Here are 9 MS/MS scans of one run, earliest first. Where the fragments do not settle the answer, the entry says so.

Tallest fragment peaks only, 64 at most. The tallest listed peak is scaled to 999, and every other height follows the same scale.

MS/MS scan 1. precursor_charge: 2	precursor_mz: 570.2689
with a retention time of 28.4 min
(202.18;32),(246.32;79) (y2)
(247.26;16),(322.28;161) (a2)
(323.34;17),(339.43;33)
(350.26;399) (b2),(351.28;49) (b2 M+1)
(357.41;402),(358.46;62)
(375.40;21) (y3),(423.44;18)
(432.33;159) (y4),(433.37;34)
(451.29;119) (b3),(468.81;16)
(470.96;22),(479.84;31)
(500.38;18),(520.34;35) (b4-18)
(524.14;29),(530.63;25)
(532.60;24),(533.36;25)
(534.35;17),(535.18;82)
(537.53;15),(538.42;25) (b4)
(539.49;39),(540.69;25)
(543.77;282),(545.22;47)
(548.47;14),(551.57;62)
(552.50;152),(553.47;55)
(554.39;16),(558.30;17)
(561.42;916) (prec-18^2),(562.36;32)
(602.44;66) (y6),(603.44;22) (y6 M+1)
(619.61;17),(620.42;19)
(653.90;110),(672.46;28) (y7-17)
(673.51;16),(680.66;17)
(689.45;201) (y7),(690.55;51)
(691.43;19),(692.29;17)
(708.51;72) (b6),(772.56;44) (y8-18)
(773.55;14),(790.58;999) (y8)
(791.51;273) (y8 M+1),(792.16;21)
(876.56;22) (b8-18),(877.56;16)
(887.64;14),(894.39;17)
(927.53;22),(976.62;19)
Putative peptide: YE[Carbamidomethyl]TSGIGEAR (prob. 0.90)
Molecular formula: C47H74N14O19

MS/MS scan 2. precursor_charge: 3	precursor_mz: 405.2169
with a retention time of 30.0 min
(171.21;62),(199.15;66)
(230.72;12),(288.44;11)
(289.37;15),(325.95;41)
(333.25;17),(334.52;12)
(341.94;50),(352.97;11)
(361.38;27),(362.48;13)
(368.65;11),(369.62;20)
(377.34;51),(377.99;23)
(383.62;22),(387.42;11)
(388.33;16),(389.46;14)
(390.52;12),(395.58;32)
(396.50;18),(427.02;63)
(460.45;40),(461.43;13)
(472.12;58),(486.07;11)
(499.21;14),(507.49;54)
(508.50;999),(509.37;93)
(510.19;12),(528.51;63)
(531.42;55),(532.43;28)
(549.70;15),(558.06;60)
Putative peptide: unidentified

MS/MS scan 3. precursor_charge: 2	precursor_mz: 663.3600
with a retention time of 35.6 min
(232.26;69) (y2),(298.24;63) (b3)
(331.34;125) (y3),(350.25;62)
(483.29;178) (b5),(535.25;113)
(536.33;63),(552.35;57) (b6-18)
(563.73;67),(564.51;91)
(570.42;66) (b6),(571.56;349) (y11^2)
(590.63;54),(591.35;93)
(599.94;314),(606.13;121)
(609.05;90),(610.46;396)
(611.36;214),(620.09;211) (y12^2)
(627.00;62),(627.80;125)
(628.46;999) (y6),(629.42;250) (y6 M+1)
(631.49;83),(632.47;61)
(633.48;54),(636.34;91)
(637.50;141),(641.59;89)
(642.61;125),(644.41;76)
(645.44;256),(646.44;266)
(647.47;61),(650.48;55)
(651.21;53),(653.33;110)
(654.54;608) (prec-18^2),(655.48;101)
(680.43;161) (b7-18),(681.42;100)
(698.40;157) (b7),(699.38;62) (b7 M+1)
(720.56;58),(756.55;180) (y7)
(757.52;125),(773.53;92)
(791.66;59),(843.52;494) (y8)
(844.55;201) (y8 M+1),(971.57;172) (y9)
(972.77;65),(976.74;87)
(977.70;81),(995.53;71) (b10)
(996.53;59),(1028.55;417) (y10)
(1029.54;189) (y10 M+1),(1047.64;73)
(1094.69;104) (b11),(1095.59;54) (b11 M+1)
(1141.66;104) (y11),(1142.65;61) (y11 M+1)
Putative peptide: SPLGQSQPTVVGR (prob. 0.99)
Molecular formula: C56H96N18O19

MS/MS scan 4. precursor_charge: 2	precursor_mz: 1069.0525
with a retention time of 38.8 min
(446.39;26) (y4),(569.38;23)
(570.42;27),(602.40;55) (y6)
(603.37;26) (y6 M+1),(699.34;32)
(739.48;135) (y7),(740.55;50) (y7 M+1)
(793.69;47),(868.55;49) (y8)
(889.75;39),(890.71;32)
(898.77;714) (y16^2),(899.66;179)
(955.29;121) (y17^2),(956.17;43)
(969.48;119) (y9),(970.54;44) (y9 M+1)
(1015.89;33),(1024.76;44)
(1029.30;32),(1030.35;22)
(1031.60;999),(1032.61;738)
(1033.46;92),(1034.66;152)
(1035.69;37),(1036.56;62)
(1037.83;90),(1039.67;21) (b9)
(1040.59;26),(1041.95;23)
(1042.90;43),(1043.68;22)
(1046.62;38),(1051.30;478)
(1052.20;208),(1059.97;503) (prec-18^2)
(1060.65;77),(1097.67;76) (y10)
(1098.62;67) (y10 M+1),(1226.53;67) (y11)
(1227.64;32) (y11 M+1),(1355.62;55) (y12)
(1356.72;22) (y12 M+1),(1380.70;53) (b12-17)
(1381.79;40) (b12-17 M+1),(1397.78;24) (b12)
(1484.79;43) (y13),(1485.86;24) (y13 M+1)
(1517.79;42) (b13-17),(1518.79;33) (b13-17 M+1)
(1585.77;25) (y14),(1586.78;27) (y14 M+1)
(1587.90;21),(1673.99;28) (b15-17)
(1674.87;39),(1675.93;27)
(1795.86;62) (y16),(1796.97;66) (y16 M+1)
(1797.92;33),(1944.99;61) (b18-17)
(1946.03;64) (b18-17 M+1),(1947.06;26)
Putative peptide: QVIPLTEEEKTEHGVAAER via the M+1 peak (prob. 0.99)
Molecular formula: C91H150N26O33

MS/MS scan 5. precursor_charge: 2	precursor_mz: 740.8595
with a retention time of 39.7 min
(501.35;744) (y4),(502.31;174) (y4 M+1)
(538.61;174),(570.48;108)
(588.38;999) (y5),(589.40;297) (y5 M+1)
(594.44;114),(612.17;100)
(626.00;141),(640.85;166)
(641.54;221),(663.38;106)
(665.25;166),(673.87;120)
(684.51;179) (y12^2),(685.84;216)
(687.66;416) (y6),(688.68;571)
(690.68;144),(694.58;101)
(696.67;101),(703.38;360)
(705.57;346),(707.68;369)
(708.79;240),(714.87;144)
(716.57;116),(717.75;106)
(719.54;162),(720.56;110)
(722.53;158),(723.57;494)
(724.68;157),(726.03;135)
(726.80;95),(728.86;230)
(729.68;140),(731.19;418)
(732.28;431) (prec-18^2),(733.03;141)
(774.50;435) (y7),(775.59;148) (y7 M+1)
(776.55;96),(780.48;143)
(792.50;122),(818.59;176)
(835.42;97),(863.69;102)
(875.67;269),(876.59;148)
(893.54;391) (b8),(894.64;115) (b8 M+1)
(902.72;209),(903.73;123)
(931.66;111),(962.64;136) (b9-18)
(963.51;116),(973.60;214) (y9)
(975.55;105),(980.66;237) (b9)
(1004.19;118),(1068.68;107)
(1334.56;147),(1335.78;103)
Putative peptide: LSC[Carbamidomethyl]FAQSVSPAE[Carbamidomethyl]K (prob. 0.70) / anything else (prob. 0.30)

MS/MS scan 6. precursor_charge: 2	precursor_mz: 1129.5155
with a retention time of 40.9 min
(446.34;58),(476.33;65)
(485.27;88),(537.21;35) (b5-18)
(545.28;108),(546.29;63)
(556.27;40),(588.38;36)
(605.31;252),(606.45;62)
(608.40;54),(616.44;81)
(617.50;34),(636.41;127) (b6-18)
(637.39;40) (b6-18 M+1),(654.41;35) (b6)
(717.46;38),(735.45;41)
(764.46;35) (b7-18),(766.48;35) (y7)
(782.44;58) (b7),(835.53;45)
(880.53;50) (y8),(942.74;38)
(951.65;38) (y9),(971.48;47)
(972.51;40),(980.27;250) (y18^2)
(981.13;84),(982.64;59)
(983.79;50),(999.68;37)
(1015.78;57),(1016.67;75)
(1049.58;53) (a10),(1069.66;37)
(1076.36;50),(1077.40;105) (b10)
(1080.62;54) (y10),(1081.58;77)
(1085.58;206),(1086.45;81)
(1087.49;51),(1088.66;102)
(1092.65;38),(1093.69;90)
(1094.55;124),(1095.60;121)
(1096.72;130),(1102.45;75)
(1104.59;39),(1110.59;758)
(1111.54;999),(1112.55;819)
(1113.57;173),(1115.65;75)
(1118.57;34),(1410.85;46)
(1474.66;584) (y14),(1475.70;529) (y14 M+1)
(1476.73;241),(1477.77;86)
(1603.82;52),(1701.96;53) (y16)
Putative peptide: EPAPC[Carbamidomethyl]VQPPTVEANAM[Oxidation]QTGDK via the M+2 peak (prob. 0.65) / EPAPC[Carbamidomethyl]VQPPTVEAN[Deamidated]AM[Oxidation]QTGDK via the M+1 peak (prob. 0.20)

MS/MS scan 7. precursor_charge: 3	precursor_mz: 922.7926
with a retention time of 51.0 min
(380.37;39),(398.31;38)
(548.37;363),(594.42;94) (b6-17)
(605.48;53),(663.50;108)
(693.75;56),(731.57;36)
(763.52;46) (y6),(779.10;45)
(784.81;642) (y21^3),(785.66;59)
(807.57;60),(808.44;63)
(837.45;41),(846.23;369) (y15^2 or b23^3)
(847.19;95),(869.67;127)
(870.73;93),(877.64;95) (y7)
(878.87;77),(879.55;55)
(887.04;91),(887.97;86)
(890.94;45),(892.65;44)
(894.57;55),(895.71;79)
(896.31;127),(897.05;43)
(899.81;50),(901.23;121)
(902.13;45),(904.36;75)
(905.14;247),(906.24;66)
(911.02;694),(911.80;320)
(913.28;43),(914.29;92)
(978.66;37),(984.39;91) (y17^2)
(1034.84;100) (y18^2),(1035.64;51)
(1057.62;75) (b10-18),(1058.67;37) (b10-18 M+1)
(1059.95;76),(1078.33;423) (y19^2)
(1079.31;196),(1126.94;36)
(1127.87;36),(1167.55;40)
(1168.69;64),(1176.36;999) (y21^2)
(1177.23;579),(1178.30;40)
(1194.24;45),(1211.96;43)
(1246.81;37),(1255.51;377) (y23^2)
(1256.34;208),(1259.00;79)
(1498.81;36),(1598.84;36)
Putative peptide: QQSAPVSTLYPSTSN[Deamidated]LLTNHQHEGR (prob. 0.25) / QQSAPVSTLYPSTSNLLTN[Deamidated]HQHEGR (prob. 0.25) / QQSAPVSTLYPSTSNLLTNHQHEGR via the M+1 peak (prob. 0.20) / anything else (prob. 0.30)

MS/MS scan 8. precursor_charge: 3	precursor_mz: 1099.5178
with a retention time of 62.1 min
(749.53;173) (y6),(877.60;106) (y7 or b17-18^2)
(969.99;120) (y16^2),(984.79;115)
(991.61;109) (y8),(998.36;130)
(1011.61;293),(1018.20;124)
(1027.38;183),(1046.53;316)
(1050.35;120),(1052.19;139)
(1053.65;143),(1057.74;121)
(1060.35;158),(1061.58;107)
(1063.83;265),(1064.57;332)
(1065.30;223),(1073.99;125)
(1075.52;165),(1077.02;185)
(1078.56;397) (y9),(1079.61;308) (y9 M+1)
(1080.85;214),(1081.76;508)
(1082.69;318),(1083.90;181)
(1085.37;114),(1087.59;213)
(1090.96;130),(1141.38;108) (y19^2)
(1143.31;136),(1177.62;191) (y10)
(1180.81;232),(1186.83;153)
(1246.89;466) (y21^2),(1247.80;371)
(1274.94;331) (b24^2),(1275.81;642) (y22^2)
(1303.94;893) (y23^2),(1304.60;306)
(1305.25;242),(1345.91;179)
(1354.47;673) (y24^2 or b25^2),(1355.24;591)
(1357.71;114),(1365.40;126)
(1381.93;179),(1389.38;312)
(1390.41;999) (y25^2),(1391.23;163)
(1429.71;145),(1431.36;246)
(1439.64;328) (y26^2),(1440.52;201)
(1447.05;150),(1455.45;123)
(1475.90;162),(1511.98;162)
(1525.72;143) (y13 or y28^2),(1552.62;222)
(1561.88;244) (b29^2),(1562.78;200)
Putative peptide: FVTAVATGGPDN[Deamidated]QVHFEGYQVSNQC[Carbamidomethyl]MALVR (prob. 0.35) / FVTAVATGGPDNQ[Deamidated]VHFEGYQVSNQC[Carbamidomethyl]MALVR (prob. 0.30) / FVTAVATGGPDNQVHFEGYQ[Deamidated]VSNQC[Carbamidomethyl]MALVR (prob. 0.25)

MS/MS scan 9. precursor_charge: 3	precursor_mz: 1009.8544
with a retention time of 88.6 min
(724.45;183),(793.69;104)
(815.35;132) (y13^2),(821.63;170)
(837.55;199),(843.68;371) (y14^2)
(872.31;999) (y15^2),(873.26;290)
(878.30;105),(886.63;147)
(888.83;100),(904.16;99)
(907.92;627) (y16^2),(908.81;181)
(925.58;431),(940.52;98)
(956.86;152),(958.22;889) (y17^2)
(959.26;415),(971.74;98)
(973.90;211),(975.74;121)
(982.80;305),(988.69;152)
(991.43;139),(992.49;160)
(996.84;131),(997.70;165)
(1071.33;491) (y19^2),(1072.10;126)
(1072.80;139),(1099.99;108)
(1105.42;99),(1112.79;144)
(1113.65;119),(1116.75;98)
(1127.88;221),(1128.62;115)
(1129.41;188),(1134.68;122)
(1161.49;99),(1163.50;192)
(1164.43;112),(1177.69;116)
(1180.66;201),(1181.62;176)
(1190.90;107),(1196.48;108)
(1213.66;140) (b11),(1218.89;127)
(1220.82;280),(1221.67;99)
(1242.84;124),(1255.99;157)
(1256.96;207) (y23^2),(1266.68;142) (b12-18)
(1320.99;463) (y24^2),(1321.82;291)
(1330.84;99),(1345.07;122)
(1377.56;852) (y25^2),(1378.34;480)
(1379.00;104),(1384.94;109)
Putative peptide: LC[Carbamidomethyl]LEADALLLTAGGN[Deamidated]LEDELREEVVQR (prob. 0.50) / LC[Carbamidomethyl]LEADALLLTAGGNLEDELREEVVQ[Deamidated]R (prob. 0.25) / LC[Carbamidomethyl]LEADALLLTAGGNLEDELREEVVQR via the M+1 peak (prob. 0.15)

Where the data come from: Material from Mus musculus was analysed. Sample details: run type: fraction series; material: brain; extract: whole proteome, in-gel tryptic digest; fraction: 7. Proteins were cut into peptides with trypsin. Which instrument and fragmentation? LTQ Orbitrap and CID. Fragment masses are of low resolution, good to about 0.5 m/z.